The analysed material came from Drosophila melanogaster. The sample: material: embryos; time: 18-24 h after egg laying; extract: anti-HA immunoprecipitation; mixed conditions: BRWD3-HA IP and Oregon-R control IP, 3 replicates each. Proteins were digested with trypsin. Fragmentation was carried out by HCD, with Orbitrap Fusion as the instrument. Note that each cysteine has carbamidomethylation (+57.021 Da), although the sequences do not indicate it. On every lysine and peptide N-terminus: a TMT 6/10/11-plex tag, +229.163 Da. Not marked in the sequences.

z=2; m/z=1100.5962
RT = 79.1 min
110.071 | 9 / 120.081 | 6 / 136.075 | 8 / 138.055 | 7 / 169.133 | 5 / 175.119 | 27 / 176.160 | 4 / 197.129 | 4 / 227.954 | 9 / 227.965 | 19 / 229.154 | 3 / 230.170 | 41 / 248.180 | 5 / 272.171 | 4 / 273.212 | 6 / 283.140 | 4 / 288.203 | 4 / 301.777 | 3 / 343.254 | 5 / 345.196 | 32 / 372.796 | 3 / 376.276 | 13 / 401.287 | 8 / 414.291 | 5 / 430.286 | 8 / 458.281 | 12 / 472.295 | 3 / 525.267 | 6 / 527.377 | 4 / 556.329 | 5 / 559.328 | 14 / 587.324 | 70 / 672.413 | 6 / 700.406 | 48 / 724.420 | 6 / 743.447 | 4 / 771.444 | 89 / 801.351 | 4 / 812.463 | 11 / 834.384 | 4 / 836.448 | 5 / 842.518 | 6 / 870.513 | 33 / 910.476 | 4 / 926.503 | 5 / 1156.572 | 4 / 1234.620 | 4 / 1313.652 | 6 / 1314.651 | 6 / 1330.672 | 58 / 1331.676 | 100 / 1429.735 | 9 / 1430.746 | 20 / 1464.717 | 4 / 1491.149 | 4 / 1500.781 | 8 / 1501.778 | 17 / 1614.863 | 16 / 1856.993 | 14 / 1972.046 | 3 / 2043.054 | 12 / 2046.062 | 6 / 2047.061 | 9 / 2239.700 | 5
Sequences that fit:
#1 DLELAVPGSYNPGQELIR (confidence 0.99)
PTMs: only the fixed ones
Elemental formula: C95[13C]4H159N24[15N]O31
Theoretical neutral mass: 2199.1738 Da
Mass error: +1.8 ppm
Share of listed intensity explained: 60%
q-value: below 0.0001
Neutral mass: 2199.178 Da
Order not shown by the fragments: P7-Y10, P12-E15
Fragment matches: 175.119 -> y1+; 288.203 -> y2+; 401.287 -> y3+; 812.463 -> y7+; 926.503 -> y8+; 1330.672 -> y12+; 1429.735 -> y13+; 1500.781 -> y14+; 345.196 -> b1+; 458.281 -> b2+; 587.324 -> b3+; 700.406 -> b4+; 771.444 -> b5+; 870.513 -> b6+; 1313.652 -> y12-NH3+; 430.286 -> a2+; 559.328 -> a3+; 672.413 -> a4+; 743.447 -> a5+; 842.518 -> a6+; 169.133 -> internal-VP-CO; 197.129 -> internal-VP; 283.140 -> internal-PGQ; 525.267 -> internal-PGQEL; 136.075 -> imm. Y; 230.170 -> tag ion; 1314.651 -> y12-NH3+ isotope